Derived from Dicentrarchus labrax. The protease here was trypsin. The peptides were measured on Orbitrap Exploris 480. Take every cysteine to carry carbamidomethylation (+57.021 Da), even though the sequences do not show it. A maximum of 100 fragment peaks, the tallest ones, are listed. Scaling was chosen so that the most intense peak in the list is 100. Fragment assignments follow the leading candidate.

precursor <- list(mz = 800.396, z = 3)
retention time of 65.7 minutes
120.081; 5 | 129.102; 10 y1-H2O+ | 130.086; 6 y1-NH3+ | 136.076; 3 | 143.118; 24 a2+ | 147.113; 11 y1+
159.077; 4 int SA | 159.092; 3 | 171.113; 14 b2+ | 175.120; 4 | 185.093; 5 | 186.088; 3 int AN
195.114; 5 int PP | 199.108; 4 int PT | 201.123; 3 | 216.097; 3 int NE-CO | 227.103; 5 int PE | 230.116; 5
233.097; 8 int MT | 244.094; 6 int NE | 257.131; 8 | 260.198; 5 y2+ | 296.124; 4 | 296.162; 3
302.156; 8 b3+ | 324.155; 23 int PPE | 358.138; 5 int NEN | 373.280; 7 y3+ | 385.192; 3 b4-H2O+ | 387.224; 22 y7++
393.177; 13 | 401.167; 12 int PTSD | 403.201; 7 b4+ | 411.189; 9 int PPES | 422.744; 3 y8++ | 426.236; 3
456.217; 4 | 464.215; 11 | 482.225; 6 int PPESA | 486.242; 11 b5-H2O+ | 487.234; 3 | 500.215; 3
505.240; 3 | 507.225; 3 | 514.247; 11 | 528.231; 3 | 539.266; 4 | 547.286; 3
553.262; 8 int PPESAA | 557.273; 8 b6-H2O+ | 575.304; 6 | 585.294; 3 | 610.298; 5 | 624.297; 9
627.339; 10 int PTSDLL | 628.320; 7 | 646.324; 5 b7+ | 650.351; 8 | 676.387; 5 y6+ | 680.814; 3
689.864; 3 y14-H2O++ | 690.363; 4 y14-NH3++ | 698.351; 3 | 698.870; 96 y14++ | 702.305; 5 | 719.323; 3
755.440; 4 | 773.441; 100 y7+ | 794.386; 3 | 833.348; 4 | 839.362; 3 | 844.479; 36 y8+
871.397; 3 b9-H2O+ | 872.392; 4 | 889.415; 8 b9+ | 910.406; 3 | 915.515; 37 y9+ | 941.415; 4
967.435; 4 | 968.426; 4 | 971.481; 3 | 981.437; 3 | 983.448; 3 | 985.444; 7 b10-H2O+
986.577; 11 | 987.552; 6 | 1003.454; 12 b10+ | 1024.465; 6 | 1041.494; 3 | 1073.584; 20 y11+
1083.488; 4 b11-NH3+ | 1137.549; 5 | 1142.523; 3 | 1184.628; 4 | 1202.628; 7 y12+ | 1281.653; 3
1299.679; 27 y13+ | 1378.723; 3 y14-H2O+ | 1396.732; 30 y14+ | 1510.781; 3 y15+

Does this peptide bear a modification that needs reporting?
Modifications to report: none.

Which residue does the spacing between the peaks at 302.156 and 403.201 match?
It works out to 101.045, which fits threonine (T) (residue mass 101.048).

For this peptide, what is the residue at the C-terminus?
Lysine, K.

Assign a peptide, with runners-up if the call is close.
GIMTTAANENPPESAAAPTSDLLK 99%